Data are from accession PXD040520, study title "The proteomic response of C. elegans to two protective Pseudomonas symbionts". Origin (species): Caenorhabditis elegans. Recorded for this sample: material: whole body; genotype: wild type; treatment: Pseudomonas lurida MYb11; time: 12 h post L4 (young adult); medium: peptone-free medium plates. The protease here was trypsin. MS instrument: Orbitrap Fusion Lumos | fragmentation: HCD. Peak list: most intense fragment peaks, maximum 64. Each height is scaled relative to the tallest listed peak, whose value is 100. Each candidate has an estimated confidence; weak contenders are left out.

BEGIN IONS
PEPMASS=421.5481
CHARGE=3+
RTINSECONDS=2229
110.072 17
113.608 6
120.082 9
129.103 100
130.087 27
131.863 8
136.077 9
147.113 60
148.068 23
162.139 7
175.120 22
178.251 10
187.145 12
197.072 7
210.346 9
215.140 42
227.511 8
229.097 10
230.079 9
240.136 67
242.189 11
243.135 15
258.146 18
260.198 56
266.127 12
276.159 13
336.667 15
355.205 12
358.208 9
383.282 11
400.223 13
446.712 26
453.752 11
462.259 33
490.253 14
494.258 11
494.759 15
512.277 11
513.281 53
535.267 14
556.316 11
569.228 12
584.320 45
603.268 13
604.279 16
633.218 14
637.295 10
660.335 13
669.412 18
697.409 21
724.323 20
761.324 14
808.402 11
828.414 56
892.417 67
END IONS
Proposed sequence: LEKPASM(+15.99)DDIK
Estimated probability: 99%
Modified residues: oxidation on M7 | Molecular formula: C53H91N13O20S | Calculated monoisotopic mass: 1261.6224 Da | Error: +0.1 ppm | Explained intensity: 43% | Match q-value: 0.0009 | Observed mass: 1261.622 Da | Order taken from the database: L1-E2, P4-A5
Assignments: 129.103 y1-H2O | 130.087 y1-NH3 | 147.113 y1 | 215.140 a2 | 242.189 y2-H2O | 243.135 b2 | 260.198 y2 | 446.712 y8^2 | 490.253 y4 | 637.295 y5 | 724.323 y6 | 828.414 y8-CH4SO | 892.417 y8